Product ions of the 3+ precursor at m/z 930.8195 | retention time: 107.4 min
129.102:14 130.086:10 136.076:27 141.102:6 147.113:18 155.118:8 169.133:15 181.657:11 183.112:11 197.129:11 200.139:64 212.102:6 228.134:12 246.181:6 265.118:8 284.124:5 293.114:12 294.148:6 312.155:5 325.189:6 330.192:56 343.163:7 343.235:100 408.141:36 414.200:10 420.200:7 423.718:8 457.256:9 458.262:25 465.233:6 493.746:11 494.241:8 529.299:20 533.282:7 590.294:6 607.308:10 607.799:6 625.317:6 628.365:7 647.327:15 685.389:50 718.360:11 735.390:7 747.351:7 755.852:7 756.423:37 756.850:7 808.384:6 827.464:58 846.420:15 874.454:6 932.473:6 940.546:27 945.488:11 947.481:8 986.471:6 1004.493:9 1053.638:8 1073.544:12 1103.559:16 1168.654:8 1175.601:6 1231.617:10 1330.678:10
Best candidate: NLPAGHGLNAQTGVYEDLLAAGVADPVK [0.99]
Modified residues: none
Theoretical neutral mass: 2789.4348 Da
Explained intensity: 71%
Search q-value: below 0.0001
Organism: Mycobacterium tuberculosis
Observed mass: 2789.437 Da
Marked peaks:
y1-H2O 129.102
y1-NH3 130.086
imm Y 136.076
y1 147.113
internal PV-CO 169.133
internal PV 197.129
a2 200.139
b2 228.134
y2 246.181
internal YE-CO 265.118
internal ADP 284.124
internal YE 293.114
internal DPV 312.155
b3 325.189
internal GVAD 343.163
y3 343.235
internal YED 408.141
internal PAGHG 420.200
y4 458.262
y5 529.299
internal PAGHGL 533.282
b13-H2O++ 607.308
b13-NH3++ 607.799
y6 628.365
b7 647.327
y7 685.389
y8 756.423
y9 827.464
b9 874.454
y10 940.546
b10 945.488
y11 1053.638
b11 1073.544
y12 1168.654
b13 1231.617
b14 1330.678

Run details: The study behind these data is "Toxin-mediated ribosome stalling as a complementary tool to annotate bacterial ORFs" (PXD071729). In terms of species, the sample is from Mycobacterium tuberculosis H37Rv. Peptides were generated by digestion with trypsin. What were the spectra measured on? Orbitrap Eclipse.